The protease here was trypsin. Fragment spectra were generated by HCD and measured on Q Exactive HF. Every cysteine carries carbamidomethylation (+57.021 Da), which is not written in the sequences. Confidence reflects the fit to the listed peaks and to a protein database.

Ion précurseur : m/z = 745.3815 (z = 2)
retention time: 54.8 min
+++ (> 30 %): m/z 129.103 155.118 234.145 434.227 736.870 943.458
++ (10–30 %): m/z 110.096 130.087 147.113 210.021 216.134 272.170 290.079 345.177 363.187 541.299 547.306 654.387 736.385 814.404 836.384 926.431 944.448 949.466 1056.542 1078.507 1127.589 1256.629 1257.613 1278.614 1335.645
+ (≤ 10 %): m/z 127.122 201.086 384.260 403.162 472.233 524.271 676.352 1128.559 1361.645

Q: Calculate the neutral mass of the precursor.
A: (m/z − 1.00728) × 2 = 1488.748 Da.

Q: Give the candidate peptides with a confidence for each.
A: (+26.02)-KGSLELCEIAESK, very likely, 90%

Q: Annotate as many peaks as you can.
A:
mz,ion
127.122,a1
129.103,y1-H2O
130.087,y1-NH3
147.113,y1
155.118,b1
201.086,internal-AE
216.134,y2-H2O
234.145,y2
290.079,internal-CE
345.177,y3-H2O
363.187,y3
403.162,internal-ELC
434.227,y4
472.233,b8++
524.271,b5-NH3
541.299,b5
547.306,y5
654.387,b6
676.352,y6
736.385,prec-H2O++
736.870,prec-NH3++
836.384,y7
926.431,b8-NH3
943.458,b8
949.466,y8
1056.542,b9
1078.507,y9
1127.589,b10
1256.629,b11
1278.614,y11
1335.645,y12

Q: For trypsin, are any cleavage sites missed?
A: Cleavage was missed after K1, for a total of 1.